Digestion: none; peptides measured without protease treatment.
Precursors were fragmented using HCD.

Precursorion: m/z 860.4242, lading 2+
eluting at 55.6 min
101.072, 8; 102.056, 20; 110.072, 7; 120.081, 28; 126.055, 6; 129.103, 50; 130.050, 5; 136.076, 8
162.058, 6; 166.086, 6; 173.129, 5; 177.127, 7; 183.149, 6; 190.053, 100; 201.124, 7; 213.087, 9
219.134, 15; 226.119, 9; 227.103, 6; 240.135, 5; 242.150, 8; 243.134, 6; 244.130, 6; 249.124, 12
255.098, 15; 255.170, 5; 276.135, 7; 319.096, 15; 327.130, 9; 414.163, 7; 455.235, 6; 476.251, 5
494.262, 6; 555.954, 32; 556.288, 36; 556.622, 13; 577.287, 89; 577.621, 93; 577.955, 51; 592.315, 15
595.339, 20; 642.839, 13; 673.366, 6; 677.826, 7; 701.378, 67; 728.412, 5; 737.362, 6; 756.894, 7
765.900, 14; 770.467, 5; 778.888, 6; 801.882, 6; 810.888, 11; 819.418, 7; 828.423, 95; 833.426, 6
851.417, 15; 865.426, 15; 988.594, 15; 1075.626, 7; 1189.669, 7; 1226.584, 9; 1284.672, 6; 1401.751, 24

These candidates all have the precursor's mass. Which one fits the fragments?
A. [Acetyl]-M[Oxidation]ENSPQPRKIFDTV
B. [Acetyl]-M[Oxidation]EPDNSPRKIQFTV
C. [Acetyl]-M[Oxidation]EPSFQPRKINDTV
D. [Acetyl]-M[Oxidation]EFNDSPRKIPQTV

Answer: B, [Acetyl]-M[Oxidation]EPDNSPRKIQFTV.

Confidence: very high
Peak labels: 101.07 = imm Q | 102.06 = imm E | 120.08 = imm F | 162.06 = a1 | 190.05 = b1 | 201.12 = y2-H2O | 219.13 = y2 | 255.10 = b2-CH4SO | 319.10 = b2 | 327.13 = internal-PDN | 414.16 = internal-PDNS | 455.24 = internal-NSPR | 476.25 = y4-H2O | 494.26 = y4 | 595.34 = y10(2+) | 677.83 = b11(2+) | 701.38 = y12(2+) | 756.89 = y13-H2O(2+) | 765.90 = y13(2+) | 770.47 = internal-PRKIQF | 801.88 = b13(2+) | 828.42 = precursor-CH4SO(2+) | 851.42 = precursor-H2O(2+) | 988.59 = y8 | 1075.63 = y9 | 1189.67 = y10 | 1226.58 = b10 | 1401.75 = y12